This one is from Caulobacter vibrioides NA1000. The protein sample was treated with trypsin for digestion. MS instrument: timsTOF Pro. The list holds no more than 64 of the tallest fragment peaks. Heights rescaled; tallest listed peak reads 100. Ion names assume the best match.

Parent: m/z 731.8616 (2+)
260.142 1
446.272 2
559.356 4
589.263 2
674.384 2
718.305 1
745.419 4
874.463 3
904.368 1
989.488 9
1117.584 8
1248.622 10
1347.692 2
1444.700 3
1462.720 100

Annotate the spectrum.
y4 446.27 | y5 559.36 | y6 674.38 | y7 745.42 | y8 874.46 | y9 989.49 | y10 1117.58 | y11 1248.62 | y12 1347.69 | b5 589.26 | b6 718.31 | b8 904.37 | parent 1462.72

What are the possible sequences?
#1 DVMKDEADLSALR (0.99)

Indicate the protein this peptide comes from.
NADPH--hemoprotein reductase (CCNA_03159, A0A0H3CBK6), residues 125 to 137.

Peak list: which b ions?
b5, b6 and b8.